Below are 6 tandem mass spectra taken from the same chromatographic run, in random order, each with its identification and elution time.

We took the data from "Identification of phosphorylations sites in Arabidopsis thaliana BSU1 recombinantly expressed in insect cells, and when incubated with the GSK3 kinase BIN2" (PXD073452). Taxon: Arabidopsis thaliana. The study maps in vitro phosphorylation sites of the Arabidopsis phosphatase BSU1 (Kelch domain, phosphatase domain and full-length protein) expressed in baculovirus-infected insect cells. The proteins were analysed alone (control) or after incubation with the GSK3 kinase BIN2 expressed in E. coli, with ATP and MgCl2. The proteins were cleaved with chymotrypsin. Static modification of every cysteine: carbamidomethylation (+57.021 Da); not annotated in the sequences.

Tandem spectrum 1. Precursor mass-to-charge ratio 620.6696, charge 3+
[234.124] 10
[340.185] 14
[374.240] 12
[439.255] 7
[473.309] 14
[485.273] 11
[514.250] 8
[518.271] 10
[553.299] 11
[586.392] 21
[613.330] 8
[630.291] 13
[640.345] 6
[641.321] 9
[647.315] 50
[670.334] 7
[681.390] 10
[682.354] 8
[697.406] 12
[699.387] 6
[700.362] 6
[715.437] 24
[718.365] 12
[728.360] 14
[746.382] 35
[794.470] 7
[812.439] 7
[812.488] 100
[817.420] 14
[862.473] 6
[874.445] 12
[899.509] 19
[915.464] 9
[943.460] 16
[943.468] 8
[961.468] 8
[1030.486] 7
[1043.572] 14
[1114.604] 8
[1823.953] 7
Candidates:
1. NFKQEVAGSSPELVNKL (prob. 99%)
What each peak is:
ion	m/z
y3+	374.240
y4+	473.309
y5+	586.392
y6+	715.437
y7+	812.488
y8+	899.509
y10+	1043.572
y11+	1114.604
b4+	518.271
b5+	647.315
b6+	746.382
b7+	817.420
b8+	874.445
b9+	961.468
y7-H2O+	794.470
b5-NH3+	630.291
b9-H2O+	943.460
b10-H2O+	1030.486
a2+	234.124
int PEL	340.185
int PELV	439.255
int KQEV	485.273
int PELVN	553.299
int PELVNK	681.390
Elution time: 37.3 minutes

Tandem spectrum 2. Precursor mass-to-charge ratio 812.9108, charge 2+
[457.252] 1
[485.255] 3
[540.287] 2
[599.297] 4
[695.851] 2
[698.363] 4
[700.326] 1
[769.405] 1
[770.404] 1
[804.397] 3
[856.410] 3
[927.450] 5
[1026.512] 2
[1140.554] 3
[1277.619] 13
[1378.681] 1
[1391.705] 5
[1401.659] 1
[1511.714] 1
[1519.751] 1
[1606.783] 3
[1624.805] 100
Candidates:
1. AYIHNVAGVCHRDL (prob. 99%)
What each peak is:
ion	m/z
y4+	540.287
y5+	700.326
y7+	856.410
y8+	927.450
y9+	1026.512
y10+	1140.554
y11+	1277.619
y12++	695.851
b4+	485.255
b5+	599.297
b6+	698.363
b7+	769.405
b12+	1378.681
precursor-NH3++	804.397
precursor+	1624.805
Elution time: 28.4 minutes

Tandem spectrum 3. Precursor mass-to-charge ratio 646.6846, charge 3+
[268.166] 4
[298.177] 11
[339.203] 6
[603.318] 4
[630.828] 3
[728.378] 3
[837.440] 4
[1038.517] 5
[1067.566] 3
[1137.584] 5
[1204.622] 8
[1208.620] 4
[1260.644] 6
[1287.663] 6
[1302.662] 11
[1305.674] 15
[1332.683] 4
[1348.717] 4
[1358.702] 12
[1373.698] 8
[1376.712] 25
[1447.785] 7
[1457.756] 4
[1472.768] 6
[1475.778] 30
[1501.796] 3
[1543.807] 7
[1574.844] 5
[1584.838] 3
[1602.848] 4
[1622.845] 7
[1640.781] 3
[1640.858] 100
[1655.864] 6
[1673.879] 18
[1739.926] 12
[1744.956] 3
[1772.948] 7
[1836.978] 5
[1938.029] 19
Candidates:
1. TPVPAVAPSPRYQHTAVF (prob. 99%)
What each peak is:
ion	m/z
y11+	1302.662
y12+	1373.698
y13+	1472.768
y14+	1543.807
y15+	1640.858
y16+	1739.926
y17+	1836.978
b3+	298.177
b14+	1501.796
b15+	1602.848
b16+	1673.879
b16++	837.440
b17+	1772.948
y13-NH3++	728.378
y15-H2O+	1622.845
b15-H2O+	1584.838
b16-H2O+	1655.864
a15+	1574.844
a17+	1744.956
precursor+	1938.029
int VPA	268.166
int PAVA	339.203
Elution time: 37.9 minutes

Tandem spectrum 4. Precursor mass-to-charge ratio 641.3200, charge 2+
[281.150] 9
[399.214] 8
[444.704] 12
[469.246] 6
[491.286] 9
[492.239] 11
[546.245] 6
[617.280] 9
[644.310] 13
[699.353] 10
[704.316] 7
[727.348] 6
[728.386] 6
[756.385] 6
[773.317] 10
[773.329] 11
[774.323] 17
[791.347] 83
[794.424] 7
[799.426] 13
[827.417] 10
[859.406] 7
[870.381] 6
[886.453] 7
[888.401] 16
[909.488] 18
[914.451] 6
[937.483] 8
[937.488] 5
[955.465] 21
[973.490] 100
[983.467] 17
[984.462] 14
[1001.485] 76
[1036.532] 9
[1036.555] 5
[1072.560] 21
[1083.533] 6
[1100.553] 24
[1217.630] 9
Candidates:
1. SSANQRM[Oxidation]PLVY (prob. 99%)
What each peak is:
ion	m/z
y2+	281.150
y4+	491.286
y6+	794.424
y8+	1036.532
b6+	644.310
b7+	791.347
b8+	888.401
b8++	444.704
b9+	1001.485
b10+	1100.553
b7-CH4SO+	727.348
b7-NH3+	774.323
b9-CH4SO+	937.488
b9-H2O+	983.467
b9-NH3+	984.462
b9-H2O++	492.239
b10-CH4SO+	1036.555
b10-NH3+	1083.533
a9+	973.490
a10+	1072.560
int NQRM[Oxidation]	546.245
Elution time: 31.0 minutes

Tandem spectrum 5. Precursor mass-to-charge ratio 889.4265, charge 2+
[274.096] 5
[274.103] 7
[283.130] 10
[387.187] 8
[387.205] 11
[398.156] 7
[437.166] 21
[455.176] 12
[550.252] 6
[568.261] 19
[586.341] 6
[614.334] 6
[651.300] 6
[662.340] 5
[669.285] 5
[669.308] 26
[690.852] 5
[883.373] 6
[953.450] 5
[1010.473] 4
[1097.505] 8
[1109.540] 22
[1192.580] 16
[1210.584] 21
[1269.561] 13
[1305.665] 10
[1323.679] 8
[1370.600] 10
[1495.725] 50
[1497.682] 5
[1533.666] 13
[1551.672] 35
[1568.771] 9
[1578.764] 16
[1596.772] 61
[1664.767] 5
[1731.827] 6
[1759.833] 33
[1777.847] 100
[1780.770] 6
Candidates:
1. LLCGGIDHSGVTLGDTY (prob. 99%)
What each peak is:
ion	m/z
y2+	283.130
y3+	398.156
y4+	455.176
y5+	568.261
y6+	669.308
y15+	1551.672
y16+	1664.767
b3+	387.205
b6+	614.334
b9+	953.450
b10+	1010.473
b11+	1109.540
b12+	1210.584
b13+	1323.679
b13++	662.340
b14++	690.852
b15+	1495.725
b16+	1596.772
y4-H2O+	437.166
y5-H2O+	550.252
y6-H2O+	651.300
y15-H2O+	1533.666
b12-H2O+	1192.580
b13-H2O+	1305.665
b16-H2O+	1578.764
a6+	586.341
a16+	1568.771
precursor+	1777.847
int GDT	274.103
int TLGD	387.187
Elution time: 41.2 minutes

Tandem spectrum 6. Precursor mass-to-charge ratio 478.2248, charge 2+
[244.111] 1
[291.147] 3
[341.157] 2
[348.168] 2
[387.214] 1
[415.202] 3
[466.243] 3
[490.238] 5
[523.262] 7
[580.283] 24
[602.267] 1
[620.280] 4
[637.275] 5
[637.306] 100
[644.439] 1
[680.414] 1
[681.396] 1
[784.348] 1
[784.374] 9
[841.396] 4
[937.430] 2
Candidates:
1. GGGFGGGSRGF (prob. 99%)
What each peak is:
ion	m/z
y4+	466.243
y5+	523.262
y6+	580.283
y7+	637.306
y8+	784.374
y9+	841.396
y7-NH3+	620.280
Elution time: 30.2 minutes